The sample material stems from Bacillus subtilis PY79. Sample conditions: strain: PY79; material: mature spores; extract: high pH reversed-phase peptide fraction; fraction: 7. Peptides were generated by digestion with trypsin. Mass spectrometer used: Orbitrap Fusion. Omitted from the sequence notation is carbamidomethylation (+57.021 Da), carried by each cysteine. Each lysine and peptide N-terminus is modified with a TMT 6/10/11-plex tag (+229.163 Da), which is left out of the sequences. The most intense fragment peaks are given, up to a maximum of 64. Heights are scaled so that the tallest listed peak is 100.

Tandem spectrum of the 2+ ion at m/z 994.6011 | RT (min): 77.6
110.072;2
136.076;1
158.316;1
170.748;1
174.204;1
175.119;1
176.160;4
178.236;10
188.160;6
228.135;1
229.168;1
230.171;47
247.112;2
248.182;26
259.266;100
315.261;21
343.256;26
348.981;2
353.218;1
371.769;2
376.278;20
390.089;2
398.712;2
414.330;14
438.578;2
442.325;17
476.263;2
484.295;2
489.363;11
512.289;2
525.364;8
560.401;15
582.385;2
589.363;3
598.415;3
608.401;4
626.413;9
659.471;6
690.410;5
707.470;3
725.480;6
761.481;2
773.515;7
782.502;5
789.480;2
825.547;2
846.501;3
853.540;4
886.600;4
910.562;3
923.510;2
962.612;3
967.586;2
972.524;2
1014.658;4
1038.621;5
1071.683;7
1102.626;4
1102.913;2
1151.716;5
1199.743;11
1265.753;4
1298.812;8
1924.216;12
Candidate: IVM[+15.9949]TVGAGGALNVALK (prob. 99%)
PTMs: oxidation on M3
Formula: C83[13C]8H160N20[15N]2O24S
Protein: Putative aspartate aminotransferase YhdR (yhdR, O07587)
Location: 100-115
Stretches of unproven order: G9-A10
Ions assigned: 228.135 internal VGA | 230.171 cleaved tag | 315.261 a1 | 343.256 b1 | 376.278 y1 | 414.330 a2 | 442.325 b2 | 489.363 y2 | 525.364 b3-64 | 560.401 y3 | 589.363 b3 | 626.413 b4-64 | 659.471 y4 | 690.410 b4 | 725.480 b5-64 | 761.481 a5 | 773.515 y5 | 782.502 b6-64 | 789.480 b5 | 846.501 b6 | 853.540 b7-64 | 886.600 y6 | 910.562 b8-64 | 962.612 parent-64(2+) | 967.586 b9-64 | 1014.658 y8 | 1038.621 b10-64 | 1071.683 y9 | 1102.626 b10 | 1199.743 y11 | 1265.753 b12-64 | 1298.812 y12